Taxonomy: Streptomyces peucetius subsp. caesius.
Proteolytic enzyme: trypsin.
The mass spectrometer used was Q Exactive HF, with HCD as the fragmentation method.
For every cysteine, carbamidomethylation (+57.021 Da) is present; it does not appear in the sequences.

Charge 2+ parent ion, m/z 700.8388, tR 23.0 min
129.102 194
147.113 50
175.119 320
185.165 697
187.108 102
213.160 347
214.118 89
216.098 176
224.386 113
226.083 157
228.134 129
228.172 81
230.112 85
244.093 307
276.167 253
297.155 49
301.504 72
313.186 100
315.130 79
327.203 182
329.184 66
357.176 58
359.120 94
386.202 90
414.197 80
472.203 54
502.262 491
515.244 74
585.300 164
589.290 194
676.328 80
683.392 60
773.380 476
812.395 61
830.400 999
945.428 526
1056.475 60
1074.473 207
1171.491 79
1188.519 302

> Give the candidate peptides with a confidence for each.
VLNEDGPSSPETR, 99%

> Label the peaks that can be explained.
830.400 = y8; 185.165 = a2; 945.428 = y9; 502.262 = y4; 773.380 = y7; 213.160 = b2; 175.119 = y1; 244.093 = int. NE; 1188.519 = y11; 276.167 = y2; 1074.473 = y10; 589.290 = y5; 327.203 = b3; 216.098 = int. NE-CO; 226.083 = int. NE-H2O; 228.134 = int. LN; 359.120 = int. NED; 676.328 = y6; 1171.491 = y11-NH3; 812.395 = y8-H2O; 357.176 = int. LNE; 472.203 = int. LNED

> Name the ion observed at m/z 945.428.
m/z 945.428, ion y9, the last 9 residues (DGPSSPETR), charge 1+.

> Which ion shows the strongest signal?
For m/z 830.400, the assignment is y8: the last 8 residues (GPSSPETR), charge 1+.

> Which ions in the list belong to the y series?
y1, y2, y4, y5, y6, y7, y8, y9, y10 and y11.

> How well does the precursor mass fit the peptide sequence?
Referenced to the computed m/z of 700.8362, the error is +3.6 ppm.